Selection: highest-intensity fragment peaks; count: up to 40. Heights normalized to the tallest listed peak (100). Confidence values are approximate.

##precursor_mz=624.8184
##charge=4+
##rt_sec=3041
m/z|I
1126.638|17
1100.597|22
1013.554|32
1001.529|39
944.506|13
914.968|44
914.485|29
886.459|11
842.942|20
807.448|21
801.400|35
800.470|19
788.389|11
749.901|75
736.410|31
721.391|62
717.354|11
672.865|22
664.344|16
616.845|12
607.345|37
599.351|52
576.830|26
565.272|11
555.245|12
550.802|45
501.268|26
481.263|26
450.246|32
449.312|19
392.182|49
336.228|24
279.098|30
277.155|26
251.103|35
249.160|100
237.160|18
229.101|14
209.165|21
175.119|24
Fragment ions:
- y1 +R, 175.119
- y5, 599.351
- y6 +H, 736.410
- y7 +A, 807.448
- y8 +H, 944.506
- y9 +G, 1001.529
- y9 2+, 501.268
- y10 +V, 1100.597
- y10 2+, 550.802
- y11 2+ +I, 607.345
- y12 2+ +M, 672.865
- y13 2+ +P, 721.391
- y13 3+, 481.263
- y14 2+ +G, 749.901
- y15 2+ +W, 842.942
- y16 2+ +S, 886.459
- y17 2+ +G, 914.968
- b2 +YI, 277.155
- b3 +D, 392.182
- b4 +Y, 555.245
- a2, 249.160
- int. PM, 229.101
- int. DY-CO, 251.103
- int. DY, 279.098
Candidate: YIDYIGSWGPMIVGHAHPEVVR [confident]
Mods: none
Precursor mass error: +1.0 ppm
Explained intensity: 72%
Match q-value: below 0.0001
Organism: Cupriavidus necator
Measured neutral mass: 2495.244 Da
Order taken from the database: Y1-I2, P18-V21

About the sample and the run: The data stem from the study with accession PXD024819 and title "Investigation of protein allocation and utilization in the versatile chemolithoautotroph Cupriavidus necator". The sample was obtained from Cupriavidus necator H16. Sample details: strain: H16 (DSM 428); genome: GCA_000009285.2; material: whole cells; setting: chemostat steady state; medium: minimal medium, ammonium limitation (fructose carbon source); dilution rate: 0.25 per hour. Cleavage enzyme: trypsin. Spectra were recorded on Q Exactive HF using HCD fragmentation.